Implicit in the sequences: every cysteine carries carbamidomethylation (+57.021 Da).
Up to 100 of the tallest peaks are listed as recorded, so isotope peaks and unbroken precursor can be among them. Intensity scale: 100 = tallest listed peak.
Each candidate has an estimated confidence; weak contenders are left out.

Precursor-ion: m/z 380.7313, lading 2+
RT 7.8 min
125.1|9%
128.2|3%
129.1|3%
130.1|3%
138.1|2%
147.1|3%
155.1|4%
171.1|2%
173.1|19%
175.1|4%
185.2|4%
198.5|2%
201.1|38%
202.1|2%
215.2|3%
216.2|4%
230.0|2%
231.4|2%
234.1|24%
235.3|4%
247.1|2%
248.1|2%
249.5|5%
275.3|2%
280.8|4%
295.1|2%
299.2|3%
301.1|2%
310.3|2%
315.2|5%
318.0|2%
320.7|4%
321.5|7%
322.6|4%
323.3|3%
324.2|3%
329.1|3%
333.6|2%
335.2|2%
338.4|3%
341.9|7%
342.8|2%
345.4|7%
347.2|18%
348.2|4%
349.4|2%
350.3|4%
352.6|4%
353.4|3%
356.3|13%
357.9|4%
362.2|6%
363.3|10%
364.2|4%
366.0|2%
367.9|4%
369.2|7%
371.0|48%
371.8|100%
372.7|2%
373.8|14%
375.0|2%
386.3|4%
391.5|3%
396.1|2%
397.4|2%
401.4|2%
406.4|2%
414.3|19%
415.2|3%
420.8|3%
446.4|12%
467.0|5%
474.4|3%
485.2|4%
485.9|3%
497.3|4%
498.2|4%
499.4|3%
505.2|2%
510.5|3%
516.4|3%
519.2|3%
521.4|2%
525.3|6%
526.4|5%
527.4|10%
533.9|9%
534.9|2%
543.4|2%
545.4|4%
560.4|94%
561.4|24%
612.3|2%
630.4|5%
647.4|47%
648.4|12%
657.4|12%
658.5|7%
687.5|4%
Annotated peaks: y1 +K 147.1, y2 +S 234.1, y3 +L 347.2, y4 +V 446.4, y5 +N 560.4, y6 +S 647.4, b2 +LS 201.1, b3 +N 315.2, b4 +V 414.3, b5 +L 527.4, y1-17 130.1, y2-18 216.2, a2 173.1, precursor-18^2 371.8, b4 iso1 415.2, y5 iso1 561.4, y6 iso1 648.4
Shortlist:
#1 LSNVLSK, near certain, 99%
Chemical formula: C33H61N9O11
Monoisotopic mass: 759.4491 Da
Precursor error: -1.3 ppm
Matched intensity: 54%
Bonds covered: 6 of 6
Protein's organism: Trypanosoma brucei
Neutral mass: 759.448 Da
Order not fixed by the main ion series: none

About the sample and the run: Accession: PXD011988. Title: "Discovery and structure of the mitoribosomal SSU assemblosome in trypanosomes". Sample source (organism): Trypanosoma brucei brucei TREU927. Digest: trypsin. MS/MS acquired on LTQ Orbitrap Elite. Fragments were measured at unit resolution, so match them within 0.5 m/z.